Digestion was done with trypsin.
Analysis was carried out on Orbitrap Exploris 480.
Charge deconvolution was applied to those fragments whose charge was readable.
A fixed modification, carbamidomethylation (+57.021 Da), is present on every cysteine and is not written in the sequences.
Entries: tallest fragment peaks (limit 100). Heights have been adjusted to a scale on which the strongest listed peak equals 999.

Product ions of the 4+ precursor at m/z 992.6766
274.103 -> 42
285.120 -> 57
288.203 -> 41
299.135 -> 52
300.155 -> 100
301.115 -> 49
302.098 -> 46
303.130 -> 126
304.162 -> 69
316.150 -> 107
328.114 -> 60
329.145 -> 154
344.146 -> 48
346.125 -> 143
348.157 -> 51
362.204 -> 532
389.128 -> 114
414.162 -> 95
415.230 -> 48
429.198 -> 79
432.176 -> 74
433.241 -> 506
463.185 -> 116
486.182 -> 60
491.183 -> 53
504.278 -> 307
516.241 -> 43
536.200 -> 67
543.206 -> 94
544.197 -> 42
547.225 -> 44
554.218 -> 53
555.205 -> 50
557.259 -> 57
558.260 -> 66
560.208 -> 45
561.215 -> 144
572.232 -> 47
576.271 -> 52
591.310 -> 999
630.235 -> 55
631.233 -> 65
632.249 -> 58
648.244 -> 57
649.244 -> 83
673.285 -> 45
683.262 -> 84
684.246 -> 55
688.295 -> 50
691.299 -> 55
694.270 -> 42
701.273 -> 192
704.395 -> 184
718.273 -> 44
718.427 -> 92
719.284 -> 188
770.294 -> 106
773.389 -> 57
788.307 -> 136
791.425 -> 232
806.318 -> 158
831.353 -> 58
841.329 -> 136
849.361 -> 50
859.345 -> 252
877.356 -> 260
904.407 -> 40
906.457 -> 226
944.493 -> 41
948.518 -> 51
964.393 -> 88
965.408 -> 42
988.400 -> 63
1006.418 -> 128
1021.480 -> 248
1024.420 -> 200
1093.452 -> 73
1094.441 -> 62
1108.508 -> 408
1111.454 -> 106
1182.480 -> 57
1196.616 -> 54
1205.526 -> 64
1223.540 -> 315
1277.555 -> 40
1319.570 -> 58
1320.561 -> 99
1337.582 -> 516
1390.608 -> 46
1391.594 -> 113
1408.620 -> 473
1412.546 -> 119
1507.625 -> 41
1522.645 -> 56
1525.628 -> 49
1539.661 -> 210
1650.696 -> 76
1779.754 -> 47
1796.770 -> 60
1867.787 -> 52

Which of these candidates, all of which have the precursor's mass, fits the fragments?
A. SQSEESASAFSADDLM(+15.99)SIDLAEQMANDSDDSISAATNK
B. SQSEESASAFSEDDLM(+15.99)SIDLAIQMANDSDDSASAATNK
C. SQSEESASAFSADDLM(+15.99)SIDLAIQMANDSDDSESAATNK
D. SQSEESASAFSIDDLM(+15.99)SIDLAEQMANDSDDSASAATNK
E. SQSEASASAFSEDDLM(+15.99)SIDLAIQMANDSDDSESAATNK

Which one? A, SQSEESASAFSADDLM(+15.99)SIDLAEQMANDSDDSISAATNK. Matched fragment ions of the b and y series: 26 for A, 13 for B, 18 for C, 13 for D and 11 for E.

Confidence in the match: 0.98
Peak annotations: y3 = 362.20 | y4 = 433.24 | y5 = 504.28 | y6 = 591.31 | y7 = 704.40 | y8 = 791.43 | y9 = 906.46 | y10 = 1021.48 | y11 = 1108.51 | y12 = 1223.54 | y13 = 1337.58 | y14 = 1408.62 | y15 = 1539.66 | y17 = 1796.77 | y18 = 1867.79 | b3 = 303.13 | b4 = 432.18 | b5 = 561.22 | b6 = 648.24 | b7 = 719.28 | b8 = 806.32 | b9 = 877.36 | b10 = 1024.42 | b11 = 1111.45 | b14 = 1412.55 | b15 = 1525.63 | y4-H2O = 415.23 | y12-H2O = 1205.53 | y13-H2O = 1319.57 | y13-NH3 = 1320.56 | y14-H2O = 1390.61 | y14-NH3 = 1391.59 | y15-NH3 = 1522.65 | y16-NH3 = 1650.70 | b3-H2O = 285.12 | b4-H2O = 414.16 | b5-H2O = 543.21 | b6-H2O = 630.24 | b7-H2O = 701.27 | b8-H2O = 788.31 | b9-H2O = 859.35 | b10-H2O = 1006.42 | b11-H2O = 1093.45 | b15-H2O = 1507.63 | a9 = 849.36 | int. SAD = 274.10 | int. DLA = 300.16 | int. AND = 301.12 | int. ADD = 302.10 | int. SID = 316.15 | int. SEE-H2O = 328.11 | int. AEQ = 329.15 | int. DDL = 344.15 | int. SEE = 346.13 | int. LM(+15.99)S = 348.16 | int. SADD = 389.13 | int. DLAE = 429.20 | int. DLM(+15.99)S = 463.19 | int. DDLM(+15.99) = 491.18